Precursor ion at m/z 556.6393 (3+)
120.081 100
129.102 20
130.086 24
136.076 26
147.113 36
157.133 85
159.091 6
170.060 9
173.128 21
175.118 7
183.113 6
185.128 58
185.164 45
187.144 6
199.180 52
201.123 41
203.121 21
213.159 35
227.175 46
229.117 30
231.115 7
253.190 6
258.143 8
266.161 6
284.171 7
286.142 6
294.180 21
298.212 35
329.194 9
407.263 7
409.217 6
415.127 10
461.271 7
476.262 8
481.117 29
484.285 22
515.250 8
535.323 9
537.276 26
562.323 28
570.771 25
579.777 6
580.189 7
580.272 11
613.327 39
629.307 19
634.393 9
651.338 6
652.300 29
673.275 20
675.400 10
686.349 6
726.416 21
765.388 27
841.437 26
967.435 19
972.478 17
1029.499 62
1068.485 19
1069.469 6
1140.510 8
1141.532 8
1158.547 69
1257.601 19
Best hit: ALILVEGMDIESLHK - 99%
Mods: none; Elemental formula: C74H126N18O23S; Mass error: -0.2 ppm; Bond coverage: 12 of 14; Protein: Nucleoporin NUP188 (NUP188, Q5SRE5); Order taken from the database: A1-L2, S12-L13
Fragment assignments: y1-H2O+ 129.102 | y1-NH3+ 130.086 | y1+ 147.113 | a2+ 157.133 | int SL-CO 173.128 | int SL-H2O 183.113 | b2+ 185.128 | int LV-CO 185.164 | int LI-CO 199.180 | int SL 201.123 | int LV 213.159 | int LI 227.175 | int VE 229.117 | y2-H2O+ 266.161 | y2+ 284.171 | b3+ 298.212 | y4+ 484.285 | y9++ 515.250 | y10-H2O++ 570.771 | y10++ 579.777 | y5+ 613.327 | y11++ 629.307 | y6+ 726.416 | y7+ 841.437 | y8+ 972.478 | y9+ 1029.499 | y10-NH3+ 1141.532 | y10+ 1158.547 | y11+ 1257.601

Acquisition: The biological material was derived from Homo sapiens. Conditions of this sample: strain: K562; treatment: none (nuclear proteome); extract: nuclear extract, FASP digest; method: label-free, SAX fractionation; fraction: SAX pH 5. Fragment ions were generated by HCD.